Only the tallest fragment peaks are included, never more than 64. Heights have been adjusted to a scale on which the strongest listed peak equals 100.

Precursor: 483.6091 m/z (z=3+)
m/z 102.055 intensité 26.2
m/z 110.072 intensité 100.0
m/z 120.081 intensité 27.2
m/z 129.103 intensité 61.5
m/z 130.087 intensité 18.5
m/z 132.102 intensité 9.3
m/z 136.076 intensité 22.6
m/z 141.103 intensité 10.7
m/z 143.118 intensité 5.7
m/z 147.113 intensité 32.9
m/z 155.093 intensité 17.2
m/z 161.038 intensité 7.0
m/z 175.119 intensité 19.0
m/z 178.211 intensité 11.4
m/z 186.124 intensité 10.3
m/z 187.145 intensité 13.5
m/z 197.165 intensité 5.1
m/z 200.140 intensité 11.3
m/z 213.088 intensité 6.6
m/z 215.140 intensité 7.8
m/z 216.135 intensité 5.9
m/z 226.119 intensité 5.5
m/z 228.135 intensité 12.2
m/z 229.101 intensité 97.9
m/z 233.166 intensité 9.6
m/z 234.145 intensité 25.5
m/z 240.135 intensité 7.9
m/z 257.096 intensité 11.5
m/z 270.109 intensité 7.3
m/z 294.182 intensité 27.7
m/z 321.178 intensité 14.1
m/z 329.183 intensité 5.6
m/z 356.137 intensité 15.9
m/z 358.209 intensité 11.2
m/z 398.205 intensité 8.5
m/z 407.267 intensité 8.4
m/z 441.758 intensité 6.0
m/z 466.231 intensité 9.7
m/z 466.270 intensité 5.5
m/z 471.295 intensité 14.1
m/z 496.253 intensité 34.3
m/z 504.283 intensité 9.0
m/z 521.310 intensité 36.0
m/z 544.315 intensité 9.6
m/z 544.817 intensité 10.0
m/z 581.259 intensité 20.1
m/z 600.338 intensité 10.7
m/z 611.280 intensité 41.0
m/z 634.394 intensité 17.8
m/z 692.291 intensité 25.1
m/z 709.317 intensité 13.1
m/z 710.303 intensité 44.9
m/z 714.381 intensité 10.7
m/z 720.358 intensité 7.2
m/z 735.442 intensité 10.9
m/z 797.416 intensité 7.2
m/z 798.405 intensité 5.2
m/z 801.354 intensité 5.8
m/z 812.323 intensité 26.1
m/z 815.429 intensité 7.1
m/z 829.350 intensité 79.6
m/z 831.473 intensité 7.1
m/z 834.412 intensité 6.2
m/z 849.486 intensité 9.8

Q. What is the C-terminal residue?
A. K, lysine.

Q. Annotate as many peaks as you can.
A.
120.081  immonium F
129.103  y1-H2O
130.087  y1-NH3
147.113  y1
294.182  y2
329.183  internal-TLN
407.267  y3
504.283  y4-NH3
521.310  y4
634.394  y5
714.381  b6
735.442  y6
815.429  b7

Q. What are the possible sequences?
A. (+42.01)-ITAIC(+57.02)ITLNLFK
Conf.: 0.99

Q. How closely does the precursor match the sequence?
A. The calculated m/z equals 483.6109; accordingly, the error equals -3.7 ppm.

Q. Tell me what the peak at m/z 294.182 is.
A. At m/z 294.182: y2, corresponding to the last 2 residues (FK), charge 1+.